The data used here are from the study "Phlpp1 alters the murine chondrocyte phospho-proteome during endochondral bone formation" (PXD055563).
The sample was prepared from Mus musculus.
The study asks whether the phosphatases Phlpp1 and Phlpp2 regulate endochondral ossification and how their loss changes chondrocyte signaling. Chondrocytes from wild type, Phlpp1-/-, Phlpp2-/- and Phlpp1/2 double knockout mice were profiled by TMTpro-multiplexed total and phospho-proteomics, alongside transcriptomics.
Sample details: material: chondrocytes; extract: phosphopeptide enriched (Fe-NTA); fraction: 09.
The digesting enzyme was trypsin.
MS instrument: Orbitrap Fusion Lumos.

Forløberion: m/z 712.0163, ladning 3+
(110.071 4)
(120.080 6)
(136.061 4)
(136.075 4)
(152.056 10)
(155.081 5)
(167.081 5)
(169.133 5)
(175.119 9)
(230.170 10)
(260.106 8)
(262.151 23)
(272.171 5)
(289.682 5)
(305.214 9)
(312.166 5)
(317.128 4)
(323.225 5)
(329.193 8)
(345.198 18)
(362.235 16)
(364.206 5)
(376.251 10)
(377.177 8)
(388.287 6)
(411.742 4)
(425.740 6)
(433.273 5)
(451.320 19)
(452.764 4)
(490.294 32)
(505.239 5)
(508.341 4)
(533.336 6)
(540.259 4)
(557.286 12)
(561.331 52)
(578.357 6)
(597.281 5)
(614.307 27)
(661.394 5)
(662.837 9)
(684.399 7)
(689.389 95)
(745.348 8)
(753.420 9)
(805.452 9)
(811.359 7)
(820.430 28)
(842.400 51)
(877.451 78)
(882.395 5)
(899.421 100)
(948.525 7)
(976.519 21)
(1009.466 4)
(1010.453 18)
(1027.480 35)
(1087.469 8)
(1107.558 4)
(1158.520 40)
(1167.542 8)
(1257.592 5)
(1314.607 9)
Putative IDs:
1. (tmtpro)-AGGAQMGVMQGPMGPMGPR [very high]
Modifications: a TMTpro tag on the N-terminus; Chemical formula: C82[13C]7H149N25[15N]2O25S4; Error: -0.3 ppm; Intensity explained: 74%; Bonds covered: 17 of 18; Source protein: Collagen alpha-1(II) chain (Col2a1, P28481); Precursor neutral mass: 2133.027 Da; Order taken from the database: P15-M16
Explained peaks:
(110.071 4) (?)
(120.080 6) (?)
(136.061 4) (?)
(136.075 4) (?)
(152.056 10) (?)
(155.081 5) (int GP)
(167.081 5) (?)
(169.133 5) (?)
(175.119 9) (y1)
(230.170 10) (?)
(260.106 8) (int QM)
(262.151 23) (?)
(272.171 5) (y2)
(289.682 5) (?)
(305.214 9) (tag ion)
(312.166 5) (y3-NH3)
(317.128 4) (int QMG)
(323.225 5) (?)
(329.193 8) (y3)
(345.198 18) (?)
(362.235 16) (?)
(364.206 5) (?)
(376.251 10) (b1)
(377.177 8) (?)
(388.287 6) (?)
(411.742 4) (?)
(425.740 6) (?)
(433.273 5) (b2)
(451.320 19) (?)
(452.764 4) (?)
(490.294 32) (b3)
(505.239 5) (?)
(508.341 4) (?)
(533.336 6) (a4)
(540.259 4) (y5-NH3)
(557.286 12) (y5)
(561.331 52) (b4)
(578.357 6) (?)
(597.281 5) (y6-NH3)
(614.307 27) (y6)
(661.394 5) (a5)
(662.837 9) (?)
(684.399 7) (?)
(689.389 95) (b5)
(745.348 8) (y7)
(753.420 9) (?)
(805.452 9) (?)
(811.359 7) (?)
(820.430 28) (b6)
(842.400 51) (y8)
(877.451 78) (b7)
(882.395 5) (y9-NH3)
(899.421 100) (y9)
(948.525 7) (a8)
(976.519 21) (b8)
(1009.466 4) (?)
(1010.453 18) (y10-NH3)
(1027.480 35) (y10)
(1087.469 8) (?)
(1107.558 4) (b9)
(1158.520 40) (y11)
(1167.542 8) (?)
(1257.592 5) (y12)
(1314.607 9) (y13)